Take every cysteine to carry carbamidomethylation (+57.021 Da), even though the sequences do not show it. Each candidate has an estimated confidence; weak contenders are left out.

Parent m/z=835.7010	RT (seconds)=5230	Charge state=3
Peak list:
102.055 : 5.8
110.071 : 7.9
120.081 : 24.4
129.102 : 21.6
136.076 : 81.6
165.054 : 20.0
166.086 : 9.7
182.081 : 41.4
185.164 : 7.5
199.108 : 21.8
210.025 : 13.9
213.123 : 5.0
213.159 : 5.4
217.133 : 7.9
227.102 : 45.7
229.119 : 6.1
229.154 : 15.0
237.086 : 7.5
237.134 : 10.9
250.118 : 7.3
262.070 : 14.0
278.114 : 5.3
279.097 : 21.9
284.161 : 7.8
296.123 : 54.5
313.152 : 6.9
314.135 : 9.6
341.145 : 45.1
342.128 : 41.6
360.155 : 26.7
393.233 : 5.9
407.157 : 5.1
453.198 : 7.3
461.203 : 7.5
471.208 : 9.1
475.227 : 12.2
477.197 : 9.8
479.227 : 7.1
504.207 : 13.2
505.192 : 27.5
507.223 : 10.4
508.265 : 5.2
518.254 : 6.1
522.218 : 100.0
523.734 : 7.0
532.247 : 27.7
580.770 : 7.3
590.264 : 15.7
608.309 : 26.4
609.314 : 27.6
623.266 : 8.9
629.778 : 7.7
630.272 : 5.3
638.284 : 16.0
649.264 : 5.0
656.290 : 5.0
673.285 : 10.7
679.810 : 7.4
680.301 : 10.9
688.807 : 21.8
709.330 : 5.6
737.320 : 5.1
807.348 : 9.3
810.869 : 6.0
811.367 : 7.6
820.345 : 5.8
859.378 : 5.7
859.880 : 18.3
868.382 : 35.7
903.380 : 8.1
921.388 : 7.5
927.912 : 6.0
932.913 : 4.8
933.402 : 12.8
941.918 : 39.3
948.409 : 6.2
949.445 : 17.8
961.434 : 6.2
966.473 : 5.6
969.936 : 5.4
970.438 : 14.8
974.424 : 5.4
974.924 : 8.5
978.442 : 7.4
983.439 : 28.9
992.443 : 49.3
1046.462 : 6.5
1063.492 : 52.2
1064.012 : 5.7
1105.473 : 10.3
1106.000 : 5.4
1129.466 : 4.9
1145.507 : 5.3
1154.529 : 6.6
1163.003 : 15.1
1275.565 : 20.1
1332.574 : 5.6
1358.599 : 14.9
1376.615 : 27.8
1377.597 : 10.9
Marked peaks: 182.081 -> y1; 296.123 -> y2; 522.218 -> y4; 623.266 -> y5; 1129.466 -> y9; 237.134 -> b2; 393.233 -> b3; 508.265 -> b4; 609.314 -> b5; 949.445 -> b8; 475.227 -> b8^2+; 1063.492 -> b9; 532.247 -> b9^2+; 580.770 -> b10^2+; 1275.565 -> b11; 638.284 -> b11^2+; 1376.615 -> b12; 688.807 -> b12^2+; 810.869 -> b14^2+; 868.382 -> b15^2+; 941.918 -> b16^2+; 992.443 -> b17^2+; 278.114 -> y2-H2O; 279.097 -> y2-NH3; 407.157 -> y3-H2O; 504.207 -> y4-H2O; 505.192 -> y4-NH3; 1046.462 -> b9-NH3; 523.734 -> b9-NH3^2+; 629.778 -> b11-NH3^2+; 1358.599 -> b12-H2O; 679.810 -> b12-H2O^2+; 680.301 -> b12-NH3^2+; 859.378 -> b15-H2O^2+; 859.880 -> b15-NH3^2+; 932.913 -> b16-H2O^2+; 933.402 -> b16-NH3^2+; 983.439 -> b17-H2O^2+; 199.108 -> int. TP; 227.102 -> int. PE; 314.135 -> int. DTP; 341.145 -> int. PEN; 360.155 -> int. PFD; 461.203 -> int. DTPF; 507.223 -> int. PFDF; 673.285 -> int. PDTPFD; 102.055 -> imm. E; 110.071 -> imm. H; 120.081 -> imm. F; 136.076 -> imm. Y; 811.367 -> b14^2+ 13C
Interpretation: VHRDTPENNPDTPFDFTPENY [0.99]
Mods: none
Formula: C110H153N29O39
Mass error: -2.7 ppm
Explained intensity: 70%
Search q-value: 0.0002
Order not fixed by the main ion series: V1-H2, P6-N8, P13-F14, P18-E19

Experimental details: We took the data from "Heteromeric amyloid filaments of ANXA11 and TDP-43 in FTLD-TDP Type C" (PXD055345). The sample was taken from Homo sapiens. Proteins were subjected to digestion with chymotrypsin. Note that the data were acquired on Q Exactive Plus with HCD fragmentation.